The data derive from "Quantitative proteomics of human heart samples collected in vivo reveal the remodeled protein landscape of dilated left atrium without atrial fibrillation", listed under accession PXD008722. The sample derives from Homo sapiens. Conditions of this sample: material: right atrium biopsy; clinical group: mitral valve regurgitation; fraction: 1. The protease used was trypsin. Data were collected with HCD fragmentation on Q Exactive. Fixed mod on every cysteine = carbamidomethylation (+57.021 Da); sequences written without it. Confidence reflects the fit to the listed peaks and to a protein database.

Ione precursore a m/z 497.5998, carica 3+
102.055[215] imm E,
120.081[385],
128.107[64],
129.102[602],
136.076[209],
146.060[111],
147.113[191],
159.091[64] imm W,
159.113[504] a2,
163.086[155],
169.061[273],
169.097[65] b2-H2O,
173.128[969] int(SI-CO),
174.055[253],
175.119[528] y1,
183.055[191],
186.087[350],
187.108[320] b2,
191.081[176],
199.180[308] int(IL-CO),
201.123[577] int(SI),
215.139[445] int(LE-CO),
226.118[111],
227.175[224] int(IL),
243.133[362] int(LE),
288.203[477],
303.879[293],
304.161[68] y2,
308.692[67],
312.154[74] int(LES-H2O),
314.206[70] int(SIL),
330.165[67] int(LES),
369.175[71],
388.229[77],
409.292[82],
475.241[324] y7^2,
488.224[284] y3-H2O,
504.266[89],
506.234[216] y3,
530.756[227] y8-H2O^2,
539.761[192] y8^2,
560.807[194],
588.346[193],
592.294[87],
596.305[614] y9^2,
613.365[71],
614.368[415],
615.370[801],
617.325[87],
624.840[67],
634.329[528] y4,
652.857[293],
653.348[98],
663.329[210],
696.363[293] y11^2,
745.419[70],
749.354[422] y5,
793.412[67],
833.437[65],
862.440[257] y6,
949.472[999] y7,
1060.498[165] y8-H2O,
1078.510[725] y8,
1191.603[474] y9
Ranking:
#1 VSILESLDKW(+15.99)ER, probable
Mods: oxidation on W10 | Theoretical neutral mass: 1489.7777 Da | Mass error: -0.1 ppm | Intensity explained: 60% | Backbone bonds with an ion: 11 of 11 | Protein match: cAMP-dependent protein kinase type I-alpha regulatory subunit (PRKAR1A, P10644) | Location: 253-264 | Protein's organism: Homo sapiens